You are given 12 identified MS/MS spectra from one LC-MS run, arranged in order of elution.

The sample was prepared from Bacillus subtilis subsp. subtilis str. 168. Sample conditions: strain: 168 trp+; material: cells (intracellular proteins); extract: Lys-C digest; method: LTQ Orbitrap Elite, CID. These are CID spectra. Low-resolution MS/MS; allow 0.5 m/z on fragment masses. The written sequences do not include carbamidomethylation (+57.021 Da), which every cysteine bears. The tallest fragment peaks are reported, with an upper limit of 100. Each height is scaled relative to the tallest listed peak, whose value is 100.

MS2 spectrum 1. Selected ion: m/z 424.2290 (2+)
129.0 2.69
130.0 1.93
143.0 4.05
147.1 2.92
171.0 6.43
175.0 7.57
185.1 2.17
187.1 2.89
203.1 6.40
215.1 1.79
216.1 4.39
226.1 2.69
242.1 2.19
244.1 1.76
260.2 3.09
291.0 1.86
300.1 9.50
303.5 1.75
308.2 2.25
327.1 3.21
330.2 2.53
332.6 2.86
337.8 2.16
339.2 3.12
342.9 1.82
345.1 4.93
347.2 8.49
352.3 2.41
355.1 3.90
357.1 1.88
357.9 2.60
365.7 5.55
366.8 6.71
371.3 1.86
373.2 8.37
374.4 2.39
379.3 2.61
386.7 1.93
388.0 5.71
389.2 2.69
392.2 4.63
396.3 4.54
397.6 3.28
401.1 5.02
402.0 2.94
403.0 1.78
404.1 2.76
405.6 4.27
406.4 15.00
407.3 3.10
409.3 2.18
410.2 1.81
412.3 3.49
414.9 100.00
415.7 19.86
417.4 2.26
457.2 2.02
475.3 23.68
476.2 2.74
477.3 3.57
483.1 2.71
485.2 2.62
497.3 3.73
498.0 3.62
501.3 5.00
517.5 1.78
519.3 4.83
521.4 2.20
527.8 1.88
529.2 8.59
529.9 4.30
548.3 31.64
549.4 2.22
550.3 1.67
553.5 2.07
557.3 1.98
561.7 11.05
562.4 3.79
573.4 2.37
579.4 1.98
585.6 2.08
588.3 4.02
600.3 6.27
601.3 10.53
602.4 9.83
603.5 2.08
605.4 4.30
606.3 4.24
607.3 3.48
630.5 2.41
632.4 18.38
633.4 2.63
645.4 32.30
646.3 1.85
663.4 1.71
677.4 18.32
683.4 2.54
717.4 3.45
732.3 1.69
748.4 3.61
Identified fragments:
y1 +K	147.1
y2 +L	260.2
y3 +S	347.2
y4 +Q	475.3
y6 +GI	645.4
b2 +DS	203.1
b4 +GI	373.2
b5 +Q	501.3
y3-NH3	330.2
y4-H2O	457.2
b2-H2O	185.1
b4-H2O	355.1
b7-H2O	683.4
a2	175.0
p-H2O^2	414.9
y4 M+1	476.2
y6 M+1	646.3
Best candidate: DSGIQSLK, probability 99%
Mods: none
Chemical formula: C35H62N10O14
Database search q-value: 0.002
From protein: Arginine-binding extracellular protein ArtP (artP, P54535)
Precursor neutral mass: 846.443 Da
Order not fixed by the main ion series: D1-S2, G3-I4

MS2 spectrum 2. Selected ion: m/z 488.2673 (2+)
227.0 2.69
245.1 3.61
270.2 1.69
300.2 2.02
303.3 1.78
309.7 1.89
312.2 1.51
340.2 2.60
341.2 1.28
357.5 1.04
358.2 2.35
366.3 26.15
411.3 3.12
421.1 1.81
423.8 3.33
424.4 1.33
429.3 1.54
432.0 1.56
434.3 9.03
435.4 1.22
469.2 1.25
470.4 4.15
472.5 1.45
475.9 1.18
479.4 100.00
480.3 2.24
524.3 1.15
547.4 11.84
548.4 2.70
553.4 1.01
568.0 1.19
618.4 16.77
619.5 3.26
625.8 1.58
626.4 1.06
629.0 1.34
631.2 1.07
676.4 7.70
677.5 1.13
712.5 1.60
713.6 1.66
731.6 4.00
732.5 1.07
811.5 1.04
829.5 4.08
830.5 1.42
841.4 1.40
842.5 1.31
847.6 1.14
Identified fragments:
y3 +MRK	434.3
y4 +L	547.4
y5 +A	618.4
y6 +I	731.6
y6^2	366.3
y7^2 +D	423.8
b2 +ED	245.1
b3 +I	358.2
b2-H2O	227.0
b3-H2O	340.2
b4-H2O	411.3
p-H2O^2	479.4
y3 M+1	435.4
y4 M+1	548.4
y5 M+1	619.5
y6 M+1	732.5
Best candidate: EDIALMRK, probability 99%
Mods: none
Chemical formula: C41H74N12O13S
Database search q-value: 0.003
From protein: Deoxyribose-phosphate aldolase (deoC, P39121)
Precursor neutral mass: 974.520 Da
Order not fixed by the main ion series: M6-K8

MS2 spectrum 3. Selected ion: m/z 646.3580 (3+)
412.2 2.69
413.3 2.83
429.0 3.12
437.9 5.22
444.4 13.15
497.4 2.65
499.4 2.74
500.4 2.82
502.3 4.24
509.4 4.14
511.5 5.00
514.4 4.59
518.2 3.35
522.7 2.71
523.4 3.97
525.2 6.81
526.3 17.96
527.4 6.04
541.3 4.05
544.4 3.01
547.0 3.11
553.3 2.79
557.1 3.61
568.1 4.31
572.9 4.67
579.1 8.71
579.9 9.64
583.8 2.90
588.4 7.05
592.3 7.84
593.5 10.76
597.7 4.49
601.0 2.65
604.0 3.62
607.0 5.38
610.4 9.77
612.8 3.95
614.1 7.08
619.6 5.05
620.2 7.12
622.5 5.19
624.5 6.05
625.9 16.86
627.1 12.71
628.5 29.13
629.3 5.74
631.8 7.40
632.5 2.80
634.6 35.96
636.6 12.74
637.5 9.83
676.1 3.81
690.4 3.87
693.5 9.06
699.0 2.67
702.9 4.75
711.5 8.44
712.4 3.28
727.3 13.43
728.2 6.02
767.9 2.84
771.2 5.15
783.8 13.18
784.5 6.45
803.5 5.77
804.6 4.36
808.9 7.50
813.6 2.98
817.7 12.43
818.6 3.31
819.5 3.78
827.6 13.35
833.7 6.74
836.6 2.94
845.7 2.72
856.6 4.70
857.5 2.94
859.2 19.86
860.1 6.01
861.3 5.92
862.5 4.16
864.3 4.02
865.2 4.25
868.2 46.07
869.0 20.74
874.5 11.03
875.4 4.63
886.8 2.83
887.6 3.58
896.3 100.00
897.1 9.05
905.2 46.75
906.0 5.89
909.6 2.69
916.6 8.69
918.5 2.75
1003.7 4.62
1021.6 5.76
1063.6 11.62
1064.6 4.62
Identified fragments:
y4	553.3
y5 +G	610.4
y6 +T	711.5
y7 +Y	874.5
y8 +F	1021.6
y13^2	817.7
y14^2 +T	868.2
y14^3	579.1
b6	690.4
b7 +I	803.5
b8 +L	916.6
b9 +F	1063.6
b14^2	827.6
b15^2 +H	896.3
y14-H2O^2	859.2
y6 M+1	712.4
y7 M+1	875.4
b9 M+1	1064.6
Best candidate: TTTTERILFYTGRIHK, probability 99%
Mods: none
Chemical formula: C87H141N25O25
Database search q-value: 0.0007
From protein: Elongation factor G (fusA, P80868)
Precursor neutral mass: 1936.052 Da
Order not fixed by the main ion series: T4-R6, R13-I14

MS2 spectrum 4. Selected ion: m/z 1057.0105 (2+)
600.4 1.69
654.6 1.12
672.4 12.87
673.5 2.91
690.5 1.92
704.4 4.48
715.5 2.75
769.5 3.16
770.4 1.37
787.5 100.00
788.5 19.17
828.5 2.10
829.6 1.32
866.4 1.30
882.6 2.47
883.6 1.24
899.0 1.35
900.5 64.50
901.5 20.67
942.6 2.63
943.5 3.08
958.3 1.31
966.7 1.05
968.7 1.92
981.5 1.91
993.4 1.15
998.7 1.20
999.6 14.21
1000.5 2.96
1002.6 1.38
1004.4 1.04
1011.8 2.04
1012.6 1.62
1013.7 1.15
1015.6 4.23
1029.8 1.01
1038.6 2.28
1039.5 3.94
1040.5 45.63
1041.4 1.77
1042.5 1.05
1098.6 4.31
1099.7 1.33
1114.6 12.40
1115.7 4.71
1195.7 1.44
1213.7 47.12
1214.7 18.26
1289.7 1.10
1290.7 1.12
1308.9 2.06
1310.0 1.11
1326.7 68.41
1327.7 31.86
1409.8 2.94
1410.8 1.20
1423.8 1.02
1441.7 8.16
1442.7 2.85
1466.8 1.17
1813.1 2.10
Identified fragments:
y7	704.4
y9 +PV	900.5
y10 +D	1015.6
y11 +V	1114.6
y13 +PD	1326.7
y14 +D	1441.7
b6	672.4
b7 +D	787.5
b9 +PD	999.6
b10 +V	1098.6
b11 +D	1213.7
b13 +PV	1409.8
b14 +G	1466.8
b17 +SCV	1813.1
y9-H2O	882.6
b7-H2O	769.5
b6 M+1	673.5
b7 M+1	788.5
y9 M+1	901.5
b10 M+1	1099.7
y11 M+1	1115.7
b11 M+1	1214.7
y13 M+1	1327.7
b13 M+1	1410.8
y14 M+1	1442.7
Best candidate: ISVRTDDPDVDPVGSCVGPK, probability 99%
Mods: only the fixed ones
Chemical formula: C88H145N25O33S
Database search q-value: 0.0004
From protein: Transcription termination/antitermination protein NusA (nusA, P32727)
Precursor neutral mass: 2112.006 Da
Order not fixed by the main ion series: I1-D6, P8-D9, P12-V13, S15-V17, G18-K20

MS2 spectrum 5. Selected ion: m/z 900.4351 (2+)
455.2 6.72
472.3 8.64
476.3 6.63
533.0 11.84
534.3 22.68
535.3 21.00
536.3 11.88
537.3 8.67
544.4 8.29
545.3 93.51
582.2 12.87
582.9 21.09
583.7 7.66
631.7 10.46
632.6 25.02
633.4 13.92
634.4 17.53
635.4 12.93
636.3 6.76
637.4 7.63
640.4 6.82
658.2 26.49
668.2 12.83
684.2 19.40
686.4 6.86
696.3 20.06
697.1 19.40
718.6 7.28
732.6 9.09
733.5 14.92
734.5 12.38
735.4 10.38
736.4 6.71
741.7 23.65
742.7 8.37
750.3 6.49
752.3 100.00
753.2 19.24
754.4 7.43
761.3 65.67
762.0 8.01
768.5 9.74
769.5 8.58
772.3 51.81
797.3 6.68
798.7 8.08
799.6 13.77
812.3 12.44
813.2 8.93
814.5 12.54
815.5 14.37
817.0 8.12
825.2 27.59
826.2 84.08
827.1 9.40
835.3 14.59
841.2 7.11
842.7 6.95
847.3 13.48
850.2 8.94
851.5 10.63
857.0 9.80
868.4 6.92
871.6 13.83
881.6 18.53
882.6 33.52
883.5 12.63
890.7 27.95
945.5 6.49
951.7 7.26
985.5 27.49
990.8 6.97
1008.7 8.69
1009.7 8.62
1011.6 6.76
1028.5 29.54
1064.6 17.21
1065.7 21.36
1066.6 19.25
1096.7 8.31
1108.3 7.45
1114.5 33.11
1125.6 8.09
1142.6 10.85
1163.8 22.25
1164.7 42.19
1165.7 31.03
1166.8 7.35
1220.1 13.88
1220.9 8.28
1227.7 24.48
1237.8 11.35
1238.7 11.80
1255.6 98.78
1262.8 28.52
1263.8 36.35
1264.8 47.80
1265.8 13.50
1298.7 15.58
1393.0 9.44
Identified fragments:
y5	545.3
y7 +NL	772.3
y8 +V	871.6
y9 +N	985.5
y10 +E	1114.5
y11 +L	1227.7
y12 +A	1298.7
b7	686.4
b10 +ENV	1028.5
b11 +N	1142.6
b12 +L	1255.6
y6-H2O	640.4
b8-H2O	797.3
b10-NH3	1011.6
y6 or a7	658.2
Best candidate: TEAAEALENVNLPDDAK, probability 99%
Mods: none
Chemical formula: C75H122N20O31
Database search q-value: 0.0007
From protein: Swarming motility protein SwrC (swrC, O31501)
Precursor neutral mass: 1798.856 Da
Order not fixed by the main ion series: T1-E5, P13-K17

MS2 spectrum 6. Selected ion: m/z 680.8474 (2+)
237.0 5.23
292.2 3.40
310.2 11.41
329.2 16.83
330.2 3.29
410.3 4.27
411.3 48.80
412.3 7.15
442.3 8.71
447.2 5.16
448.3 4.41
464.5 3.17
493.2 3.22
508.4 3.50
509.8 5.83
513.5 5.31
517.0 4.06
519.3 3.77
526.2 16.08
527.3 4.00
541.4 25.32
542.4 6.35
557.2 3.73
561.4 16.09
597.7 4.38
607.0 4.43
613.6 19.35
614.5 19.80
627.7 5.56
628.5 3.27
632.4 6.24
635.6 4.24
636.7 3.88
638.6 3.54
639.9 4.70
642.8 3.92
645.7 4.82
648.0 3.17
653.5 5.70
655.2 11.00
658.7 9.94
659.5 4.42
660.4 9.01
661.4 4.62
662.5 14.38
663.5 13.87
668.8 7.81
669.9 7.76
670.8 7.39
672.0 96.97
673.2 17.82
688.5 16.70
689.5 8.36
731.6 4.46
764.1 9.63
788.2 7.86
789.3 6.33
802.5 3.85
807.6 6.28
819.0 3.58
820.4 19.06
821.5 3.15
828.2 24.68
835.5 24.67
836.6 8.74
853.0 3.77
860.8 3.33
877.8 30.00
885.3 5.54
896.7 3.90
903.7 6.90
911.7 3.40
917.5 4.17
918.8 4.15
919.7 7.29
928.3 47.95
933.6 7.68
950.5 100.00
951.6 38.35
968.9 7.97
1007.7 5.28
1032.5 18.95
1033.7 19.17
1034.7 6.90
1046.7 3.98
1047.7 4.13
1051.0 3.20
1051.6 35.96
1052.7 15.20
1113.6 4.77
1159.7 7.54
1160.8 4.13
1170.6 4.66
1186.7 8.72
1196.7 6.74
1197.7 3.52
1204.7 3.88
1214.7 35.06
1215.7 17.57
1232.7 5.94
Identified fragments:
y2 +YK	310.2
y3 +T	411.3
y4 +D	526.2
y6 +FF	820.4
y8 +LV	1032.5
y10 +GD	1204.7
b3 +RGD	329.2
b4 +L	442.3
b5 +V	541.4
b6 +F	688.5
b7 +F	835.5
b8 +D	950.5
b9 +T	1051.6
b10 +Y	1214.7
b8-NH3	933.6
b9-H2O	1033.7
b10-H2O	1196.7
a6	660.4
y10-H2O or a10	1186.7
p-H2O^2	672.0
y3 M+1	412.3
y4 M+1	527.3
b5 M+1	542.4
b6 M+1	689.5
y6 M+1	821.5
b7 M+1	836.6
b8 M+1	951.6
b9 M+1	1052.7
b10 M+1	1215.7
Best candidate: RGDLVFFDTYK, probability 99%
Mods: none
Chemical formula: C64H93N15O18
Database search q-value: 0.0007
From protein: Peptidoglycan DL-endopeptidase CwlO (cwlO, P40767)
Precursor neutral mass: 1359.680 Da
Order not fixed by the main ion series: G2-D3

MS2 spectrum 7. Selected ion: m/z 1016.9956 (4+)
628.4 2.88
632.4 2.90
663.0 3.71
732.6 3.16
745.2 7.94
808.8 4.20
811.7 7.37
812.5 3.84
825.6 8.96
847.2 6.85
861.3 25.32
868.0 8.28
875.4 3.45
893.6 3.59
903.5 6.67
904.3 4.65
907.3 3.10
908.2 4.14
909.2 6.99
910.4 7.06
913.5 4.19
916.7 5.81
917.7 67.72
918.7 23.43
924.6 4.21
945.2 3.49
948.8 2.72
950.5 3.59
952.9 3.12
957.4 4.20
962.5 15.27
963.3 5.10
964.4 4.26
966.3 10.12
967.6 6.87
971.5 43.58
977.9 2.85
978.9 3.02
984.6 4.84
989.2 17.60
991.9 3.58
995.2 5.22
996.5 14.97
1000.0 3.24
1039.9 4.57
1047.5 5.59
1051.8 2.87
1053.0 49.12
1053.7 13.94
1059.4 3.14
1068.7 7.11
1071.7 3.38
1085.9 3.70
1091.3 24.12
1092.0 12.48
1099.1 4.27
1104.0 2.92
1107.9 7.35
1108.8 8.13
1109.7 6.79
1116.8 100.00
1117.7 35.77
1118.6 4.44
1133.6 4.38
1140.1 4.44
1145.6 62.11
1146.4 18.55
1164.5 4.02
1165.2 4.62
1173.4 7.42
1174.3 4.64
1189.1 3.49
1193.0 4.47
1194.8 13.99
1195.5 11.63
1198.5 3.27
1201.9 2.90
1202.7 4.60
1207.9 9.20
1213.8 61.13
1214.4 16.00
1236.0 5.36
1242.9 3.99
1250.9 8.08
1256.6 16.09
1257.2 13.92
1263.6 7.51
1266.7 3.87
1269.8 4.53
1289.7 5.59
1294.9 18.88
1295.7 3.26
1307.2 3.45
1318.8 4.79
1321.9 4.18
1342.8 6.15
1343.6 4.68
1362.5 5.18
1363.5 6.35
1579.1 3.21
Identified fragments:
y10	950.5
y23^2	1116.8
y28^3	962.5
y31^3 +GLT	1053.0
y32^3 +D	1091.3
y33^3 +Y	1145.6
y36^3 +EGF	1256.6
b6	632.4
b8 +YD	910.4
b16^2	917.7
b31^3	1092.0
y20^2 or b17^2	966.3
y12 or b20-H2O^2	1108.8
y35^3 or y25-H2O^2	1213.8
Best candidate: LANEGFYDGLTFHRVIPGFVSQGGCPHGTGTGGPGYTIK, probability 99%
Mods: only the fixed ones
Chemical formula: C183H270N50O54S
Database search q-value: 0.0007
From protein: Peptidyl-prolyl cis-trans isomerase B (ppiB, P35137)
Precursor neutral mass: 4063.953 Da
Order not fixed by the main ion series: L1-N3, E4-F6, G9-T11, F12-I16, P17-T29, G30-T31, G32-K39

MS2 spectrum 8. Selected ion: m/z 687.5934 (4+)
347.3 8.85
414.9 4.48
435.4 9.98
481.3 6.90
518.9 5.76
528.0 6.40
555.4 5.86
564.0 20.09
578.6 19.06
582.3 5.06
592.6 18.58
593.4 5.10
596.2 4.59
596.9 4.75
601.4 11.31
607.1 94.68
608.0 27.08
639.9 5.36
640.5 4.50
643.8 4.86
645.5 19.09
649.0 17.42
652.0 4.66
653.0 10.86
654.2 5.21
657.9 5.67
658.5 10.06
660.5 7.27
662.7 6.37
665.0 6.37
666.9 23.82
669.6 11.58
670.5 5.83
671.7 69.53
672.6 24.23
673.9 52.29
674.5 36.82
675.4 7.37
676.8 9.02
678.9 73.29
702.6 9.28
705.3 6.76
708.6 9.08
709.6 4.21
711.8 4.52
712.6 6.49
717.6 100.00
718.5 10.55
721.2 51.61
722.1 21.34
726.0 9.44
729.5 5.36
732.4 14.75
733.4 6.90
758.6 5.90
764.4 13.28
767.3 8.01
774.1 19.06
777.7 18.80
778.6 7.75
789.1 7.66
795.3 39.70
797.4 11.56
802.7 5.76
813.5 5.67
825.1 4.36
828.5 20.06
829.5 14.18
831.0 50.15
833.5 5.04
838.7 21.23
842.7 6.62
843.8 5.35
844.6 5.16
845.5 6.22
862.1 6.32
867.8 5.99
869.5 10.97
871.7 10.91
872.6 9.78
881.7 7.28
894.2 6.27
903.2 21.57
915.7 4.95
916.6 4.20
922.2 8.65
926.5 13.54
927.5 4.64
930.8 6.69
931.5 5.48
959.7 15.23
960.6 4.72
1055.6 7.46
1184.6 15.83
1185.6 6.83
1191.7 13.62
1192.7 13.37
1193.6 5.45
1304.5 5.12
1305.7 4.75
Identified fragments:
y3 +LSK	347.3
y8	732.4
y9 +H	869.5
y9^2	435.4
y12^2 +GTV	564.0
y13^2 +Y	645.5
y15^2 +SG	717.6
y16^2 +L	774.1
y17^2 +E	838.7
y18^2 +E	903.2
y19^2 +I	959.7
y21^3 +RT	726.0
y22^3 +D	764.4
y23^3 +V	797.4
b6	729.5
b10^2	601.4
b8-NH3	926.5
b10-NH3	1184.6
y14^2 or y20^3	673.9
y24^3 or b15-H2O^2	831.0
y8 M+1	733.4
b8-NH3 M+1	927.5
b10-NH3 M+1	1185.6
Best candidate: QETVDRTIEELSGYGTVHGAAADLSK, probability 99%
Mods: none
Chemical formula: C116H187N33O44
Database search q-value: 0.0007
From protein: Uncharacterized oxidoreductase YvrD (yvrD, O34782)
Precursor neutral mass: 2746.344 Da
Order not fixed by the main ion series: Q1-T3, S12-G13, G15-V17, G19-D23, L24-K26

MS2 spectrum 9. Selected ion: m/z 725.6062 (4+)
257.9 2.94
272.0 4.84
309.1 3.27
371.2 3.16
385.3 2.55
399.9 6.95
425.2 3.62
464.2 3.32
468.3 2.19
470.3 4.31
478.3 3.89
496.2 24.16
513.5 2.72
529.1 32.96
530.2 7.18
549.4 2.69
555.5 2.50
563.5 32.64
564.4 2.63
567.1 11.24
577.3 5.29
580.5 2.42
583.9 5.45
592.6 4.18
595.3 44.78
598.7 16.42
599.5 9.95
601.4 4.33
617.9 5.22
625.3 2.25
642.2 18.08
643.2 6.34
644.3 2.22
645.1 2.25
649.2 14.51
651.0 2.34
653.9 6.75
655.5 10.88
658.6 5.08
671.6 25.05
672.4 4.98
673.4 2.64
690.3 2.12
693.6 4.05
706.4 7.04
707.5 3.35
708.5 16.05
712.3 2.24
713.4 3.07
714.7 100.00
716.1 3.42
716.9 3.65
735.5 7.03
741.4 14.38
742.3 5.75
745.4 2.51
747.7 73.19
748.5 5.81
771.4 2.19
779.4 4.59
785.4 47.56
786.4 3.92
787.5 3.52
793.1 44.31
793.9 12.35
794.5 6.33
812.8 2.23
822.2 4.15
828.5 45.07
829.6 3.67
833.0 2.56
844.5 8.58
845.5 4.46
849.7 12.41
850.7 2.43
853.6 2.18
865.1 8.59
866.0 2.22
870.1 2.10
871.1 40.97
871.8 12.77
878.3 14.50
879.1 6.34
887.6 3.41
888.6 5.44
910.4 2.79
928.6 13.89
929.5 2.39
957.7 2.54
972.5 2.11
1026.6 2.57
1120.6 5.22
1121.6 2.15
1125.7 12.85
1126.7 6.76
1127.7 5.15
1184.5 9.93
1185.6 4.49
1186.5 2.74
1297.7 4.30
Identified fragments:
y4	464.2
y5 +H	601.4
y8 +GSV	844.5
y11 +PAL	1125.7
y11^2	563.5
y12^2 +A	598.7
y13^2 +L	655.5
y14^2 +C	735.5
y15^2 +D	793.1
y16^2 +I	849.7
y17^2 +G	878.3
y18^2 +T	928.6
y19^3 +R	671.6
y20^3 +E	714.7
y21^2 +V	1120.6
y21^3	747.7
y22^3 +L	785.4
y23^3 +E	828.5
y24^3 +Q	871.1
y20-H2O^3	708.5
b5-H2O	642.2
b10-H2O	1184.5
y15^3 or b4-H2O	529.1
b6-H2O or y21-H2O^3	741.4
y8 M+1	845.5
y11 M+1	1126.7
Best candidate: ECQELVERTGIDCLAPALGSVHGPYK, probability 99%
Mods: only the fixed ones
Chemical formula: C124H199N35O41S2
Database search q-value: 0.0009
From protein: Probable fructose-bisphosphate aldolase (fbaA, P13243)
Precursor neutral mass: 2898.396 Da
Order not fixed by the main ion series: E1-C2, P16-L18, G19-V21, G23-K26

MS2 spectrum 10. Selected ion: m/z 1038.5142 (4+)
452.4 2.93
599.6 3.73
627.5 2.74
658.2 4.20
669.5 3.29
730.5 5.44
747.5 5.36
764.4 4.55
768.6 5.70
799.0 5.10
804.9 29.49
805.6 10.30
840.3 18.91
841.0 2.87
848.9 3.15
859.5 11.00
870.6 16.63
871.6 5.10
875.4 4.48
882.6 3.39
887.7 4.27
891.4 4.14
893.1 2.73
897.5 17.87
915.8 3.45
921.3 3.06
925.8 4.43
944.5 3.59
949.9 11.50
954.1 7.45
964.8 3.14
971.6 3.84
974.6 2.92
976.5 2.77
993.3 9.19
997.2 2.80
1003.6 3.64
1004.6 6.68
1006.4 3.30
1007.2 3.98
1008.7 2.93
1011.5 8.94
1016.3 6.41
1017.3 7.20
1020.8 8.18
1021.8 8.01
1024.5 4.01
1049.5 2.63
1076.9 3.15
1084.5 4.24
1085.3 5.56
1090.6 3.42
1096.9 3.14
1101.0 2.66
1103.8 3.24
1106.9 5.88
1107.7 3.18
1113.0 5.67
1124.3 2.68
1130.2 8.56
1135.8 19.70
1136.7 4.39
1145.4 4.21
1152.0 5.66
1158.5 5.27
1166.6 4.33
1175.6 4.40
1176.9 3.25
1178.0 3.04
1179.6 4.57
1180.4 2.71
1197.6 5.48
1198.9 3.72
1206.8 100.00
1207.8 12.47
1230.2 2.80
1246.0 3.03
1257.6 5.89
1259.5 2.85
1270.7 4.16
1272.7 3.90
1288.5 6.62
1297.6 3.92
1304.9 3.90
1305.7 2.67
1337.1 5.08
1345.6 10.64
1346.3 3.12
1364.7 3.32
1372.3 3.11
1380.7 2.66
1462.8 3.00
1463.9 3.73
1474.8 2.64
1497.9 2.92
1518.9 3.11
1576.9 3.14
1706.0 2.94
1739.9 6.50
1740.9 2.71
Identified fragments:
y15^2	840.3
y21^2	1206.8
y21^3	804.9
y22^3 +Y	859.5
y23^2 +N	1345.6
y24^2 +A	1380.7
y25^3 +S	949.9
y26^3 +E	993.3
y31^3	1135.8
b7	747.5
b9 +TQ	976.5
b12 +AGA	1175.6
b15 +ESA	1462.8
b17 +NY	1739.9
b17^2	870.6
y16^2 or y23^3	897.5
b17 M+1	1740.9
Best candidate: STLFNAITQAGAESANYPFCTIDPNVGIVEVPDDRLQK, probability 90%
Mods: only the fixed ones
Chemical formula: C182H284N48O61S
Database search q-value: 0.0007
From protein: Ribosome-binding ATPase YchF (ychF, P37518)
Precursor neutral mass: 4150.028 Da
Order not fixed by the main ion series: S1-I7, T8-Q9, A10-A12, P18-D23, P24-K38

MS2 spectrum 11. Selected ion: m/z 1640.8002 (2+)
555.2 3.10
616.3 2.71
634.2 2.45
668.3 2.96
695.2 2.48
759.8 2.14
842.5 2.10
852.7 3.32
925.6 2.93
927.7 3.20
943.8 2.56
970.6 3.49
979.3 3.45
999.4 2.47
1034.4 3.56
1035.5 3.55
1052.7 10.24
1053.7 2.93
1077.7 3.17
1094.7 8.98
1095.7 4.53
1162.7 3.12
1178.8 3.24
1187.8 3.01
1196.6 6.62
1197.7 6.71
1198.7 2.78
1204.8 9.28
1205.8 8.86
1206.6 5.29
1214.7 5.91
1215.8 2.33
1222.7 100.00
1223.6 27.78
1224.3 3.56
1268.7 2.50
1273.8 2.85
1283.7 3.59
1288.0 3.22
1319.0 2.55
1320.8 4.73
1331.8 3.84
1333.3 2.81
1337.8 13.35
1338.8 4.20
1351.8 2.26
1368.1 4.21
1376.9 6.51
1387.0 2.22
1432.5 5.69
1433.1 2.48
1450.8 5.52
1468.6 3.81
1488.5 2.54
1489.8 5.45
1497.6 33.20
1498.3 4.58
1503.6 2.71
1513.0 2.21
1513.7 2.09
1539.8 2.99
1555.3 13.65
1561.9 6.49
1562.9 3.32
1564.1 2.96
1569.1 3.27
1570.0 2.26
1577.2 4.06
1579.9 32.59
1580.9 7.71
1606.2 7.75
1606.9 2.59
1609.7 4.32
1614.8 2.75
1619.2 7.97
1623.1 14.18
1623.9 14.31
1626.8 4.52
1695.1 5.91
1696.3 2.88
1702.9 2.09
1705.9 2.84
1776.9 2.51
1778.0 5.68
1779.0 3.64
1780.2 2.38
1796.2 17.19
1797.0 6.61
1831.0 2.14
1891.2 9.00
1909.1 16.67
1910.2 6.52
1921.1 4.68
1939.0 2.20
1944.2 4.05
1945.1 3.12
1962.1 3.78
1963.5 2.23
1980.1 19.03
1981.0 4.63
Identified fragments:
y9	1052.7
y11 +GI	1222.7
y12 +D	1337.8
y14 +EI	1579.9
y16 +TD	1796.2
y17 +L	1909.1
y18 +A	1980.1
y24^2	1333.3
y27^2 +LQS	1497.6
b11	1214.7
b17	1831.0
b18 +I	1944.2
y11-H2O	1204.8
y12-NH3	1320.8
y14-H2O	1561.9
y16-H2O	1778.0
y17-H2O	1891.2
y18-H2O	1962.1
b11-NH3	1197.7
b12-H2O	1283.7
a12	1273.8
y9 M+1	1053.7
b11-NH3 M+1	1198.7
y11-H2O M+1	1205.8
b11 M+1	1215.8
y11 M+1	1223.6
y12 M+1	1338.8
y14 M+1	1580.9
y16 M+1	1797.0
y17 M+1	1910.2
b18 M+1	1945.1
y18 M+1	1981.0
Best candidate: ATDLQSIQDEISALTDEIDGISNRTEFNGK, probability 90%
Mods: none
Chemical formula: C137H222N38O55
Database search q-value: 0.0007
From protein: Flagellin (hag, P02968)
Precursor neutral mass: 3279.586 Da
Order not fixed by the main ion series: A1-D3, L4-S6, I7-I11, T15-D16, G20-I21, S22-K30

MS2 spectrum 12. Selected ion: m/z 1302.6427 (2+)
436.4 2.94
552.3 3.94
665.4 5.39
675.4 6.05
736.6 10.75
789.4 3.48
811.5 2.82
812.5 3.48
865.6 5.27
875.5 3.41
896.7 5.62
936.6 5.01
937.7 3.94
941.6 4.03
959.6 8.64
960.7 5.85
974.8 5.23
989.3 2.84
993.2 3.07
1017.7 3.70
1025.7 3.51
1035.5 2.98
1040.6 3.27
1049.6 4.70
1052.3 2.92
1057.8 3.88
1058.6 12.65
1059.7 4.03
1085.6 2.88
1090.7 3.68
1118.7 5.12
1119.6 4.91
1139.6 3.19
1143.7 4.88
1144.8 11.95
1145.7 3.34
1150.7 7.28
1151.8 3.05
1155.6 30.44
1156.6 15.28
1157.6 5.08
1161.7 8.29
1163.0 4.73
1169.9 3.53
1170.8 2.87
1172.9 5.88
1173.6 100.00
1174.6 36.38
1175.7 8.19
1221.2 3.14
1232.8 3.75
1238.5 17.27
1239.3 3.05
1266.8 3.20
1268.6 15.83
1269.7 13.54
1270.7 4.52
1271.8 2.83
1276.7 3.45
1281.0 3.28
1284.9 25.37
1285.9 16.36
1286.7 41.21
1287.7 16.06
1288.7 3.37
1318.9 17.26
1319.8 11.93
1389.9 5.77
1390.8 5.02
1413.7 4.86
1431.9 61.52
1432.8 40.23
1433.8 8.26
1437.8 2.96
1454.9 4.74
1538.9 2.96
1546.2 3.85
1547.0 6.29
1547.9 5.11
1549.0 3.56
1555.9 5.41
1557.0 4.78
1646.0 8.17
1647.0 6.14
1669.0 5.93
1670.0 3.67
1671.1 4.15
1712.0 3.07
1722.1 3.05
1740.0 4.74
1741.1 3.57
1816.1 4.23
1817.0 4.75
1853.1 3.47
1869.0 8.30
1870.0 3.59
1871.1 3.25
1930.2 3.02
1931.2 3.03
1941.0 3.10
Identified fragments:
y4	552.3
y5 +L	665.4
y6 +A	736.6
y7 +E	865.6
y8 +A	936.6
y9 +L	1049.6
y10 +T	1150.7
y12 +PA	1318.9
y13 +L	1431.9
y14 +D	1547.0
y15 +V	1646.0
y17 +GI	1816.1
y18 +N	1930.2
y22^2	1238.5
b5	675.4
b6 +N	789.4
b8 +GI	959.6
b9 +V	1058.6
b10 +D	1173.6
b11 +L	1286.7
b13 +PA	1454.9
b14 +T	1555.9
b15 +L	1669.0
b16 +A	1740.0
b17 +E	1869.0
b8-H2O	941.6
b9-H2O	1040.6
b10-H2O	1155.6
b11-H2O	1268.6
b13-NH3	1437.8
a16	1712.0
b8 M+1	960.7
b9 M+1	1059.7
y10 M+1	1151.8
b10 M+1	1174.6
b11 M+1	1287.7
y12 M+1	1319.8
y13 M+1	1432.8
y14 M+1	1547.9
b14 M+1	1557.0
y15 M+1	1647.0
b15 M+1	1670.0
y17 M+1	1817.0
b17 M+1	1870.0
y18 M+1	1931.2
Best candidate: EERMENGIVDLPATLAEALEEFK, probability 99%
Mods: none
Chemical formula: C113H182N28O40S
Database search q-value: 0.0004
From protein: Glutamine synthetase (glnA, P12425)
Precursor neutral mass: 2603.271 Da
Order not fixed by the main ion series: E2-E5, G7-I8, P12-A13, E20-K23